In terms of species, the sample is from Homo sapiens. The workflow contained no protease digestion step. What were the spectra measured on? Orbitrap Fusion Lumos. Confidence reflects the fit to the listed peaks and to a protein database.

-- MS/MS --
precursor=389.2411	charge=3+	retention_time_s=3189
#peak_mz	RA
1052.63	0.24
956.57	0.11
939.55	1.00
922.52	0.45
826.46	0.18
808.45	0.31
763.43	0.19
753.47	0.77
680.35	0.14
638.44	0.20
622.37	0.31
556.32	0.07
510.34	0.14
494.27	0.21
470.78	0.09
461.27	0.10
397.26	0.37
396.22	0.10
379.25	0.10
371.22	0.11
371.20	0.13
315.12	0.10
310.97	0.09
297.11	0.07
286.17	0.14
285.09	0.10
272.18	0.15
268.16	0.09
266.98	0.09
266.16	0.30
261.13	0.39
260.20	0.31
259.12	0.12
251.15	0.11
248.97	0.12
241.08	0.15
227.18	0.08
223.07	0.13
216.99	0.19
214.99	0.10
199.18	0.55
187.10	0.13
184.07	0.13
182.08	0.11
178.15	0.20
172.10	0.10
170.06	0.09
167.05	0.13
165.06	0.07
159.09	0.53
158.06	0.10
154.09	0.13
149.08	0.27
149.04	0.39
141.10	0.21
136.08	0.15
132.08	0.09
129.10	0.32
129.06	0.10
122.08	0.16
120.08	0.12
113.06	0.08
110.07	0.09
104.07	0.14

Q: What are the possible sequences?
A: LLWDKIHKL - 99%

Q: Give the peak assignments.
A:
ion	m/z
H immonium	110.07
W immonium	159.09
a2+	199.18
b2+	227.18
y2+	260.20
y3-H2O+	379.25
y3+	397.26
y7-H2O++	461.27
DKIH internal	494.27
y4+	510.34
y5+	638.44
y6+	753.47
y7-NH3+	922.52
y7+	939.55
y8+	1052.63

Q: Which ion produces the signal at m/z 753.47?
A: m/z 753.47 is assigned as y6+, that is, the last 6 residues (DKIHKL), charge 1+.

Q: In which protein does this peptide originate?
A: 5'-nucleotidase domain-containing protein 3 (NT5DC3, Q86UY8), residues 351 to 359.

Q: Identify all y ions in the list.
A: y2, y3, y4, y5, y6, y7 and y8.

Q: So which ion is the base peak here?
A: For m/z 939.55, the assignment is y7+: the last 7 residues (WDKIHKL), charge 1+.